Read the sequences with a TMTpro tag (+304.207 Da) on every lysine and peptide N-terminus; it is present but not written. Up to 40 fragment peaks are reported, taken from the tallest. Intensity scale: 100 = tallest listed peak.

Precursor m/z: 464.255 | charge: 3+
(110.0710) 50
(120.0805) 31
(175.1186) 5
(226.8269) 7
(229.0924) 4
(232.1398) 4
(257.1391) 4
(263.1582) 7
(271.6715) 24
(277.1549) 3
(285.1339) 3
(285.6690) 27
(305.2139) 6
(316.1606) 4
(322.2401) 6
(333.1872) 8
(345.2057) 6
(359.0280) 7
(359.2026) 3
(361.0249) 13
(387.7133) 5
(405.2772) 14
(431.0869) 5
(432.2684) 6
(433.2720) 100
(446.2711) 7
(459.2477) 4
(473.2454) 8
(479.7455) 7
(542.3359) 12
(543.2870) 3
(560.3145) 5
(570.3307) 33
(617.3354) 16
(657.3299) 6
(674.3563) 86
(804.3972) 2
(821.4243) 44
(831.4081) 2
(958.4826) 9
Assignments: {"y1 +R": 175.1186, "y2 +G": 232.1398, "y3 +T": 333.1872, "y4 +L": 446.2711, "y5 +N": 560.3145, "y6 +G": 617.3354, "y7 +G": 674.3563, "y8 +F": 821.4243, "y9 +H": 958.4826, "y9++": 479.7455, "b1 +Q": 433.2720, "b2 +H": 570.3307, "b2++": 285.6690, "b3++ +F": 359.2026, "b4++ +G": 387.7133, "b6++ +GN": 473.2454, "y3-NH3": 316.1606, "y5-NH3": 543.2870, "y7-NH3": 657.3299, "y8-NH3": 804.3972, "b2-NH3++": 277.1549, "a1": 405.2772, "a2": 542.3359, "internal GGN": 229.0924, "internal HF-CO": 257.1391, "internal HF": 285.1339, "imm H": 110.0710, "imm F": 120.0805, "whole tag": 305.2139}
Call: QHFGGNLTGR
ID confidence: near certain
Modified residues: only the fixed ones; Chemical formula: C54[13C]7H96N18[15N]2O17; Calculated mass: 1389.7438 Da; Observed mass: 1389.743 Da

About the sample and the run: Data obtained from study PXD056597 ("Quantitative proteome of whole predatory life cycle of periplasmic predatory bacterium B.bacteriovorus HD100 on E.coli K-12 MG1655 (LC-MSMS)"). The sample is from Bdellovibrio bacteriovorus HD100. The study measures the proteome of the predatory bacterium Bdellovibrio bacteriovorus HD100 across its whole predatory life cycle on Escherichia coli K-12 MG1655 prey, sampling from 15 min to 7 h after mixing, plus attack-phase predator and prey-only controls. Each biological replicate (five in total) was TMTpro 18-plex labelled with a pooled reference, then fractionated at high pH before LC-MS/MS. Sample details: strain: HD100 and K-12 MG1655; material: cell pellet; genotype: wild type; medium: Ca/HEPES buffer. Enzyme: trypsin. Spectra were acquired on Orbitrap Fusion Lumos.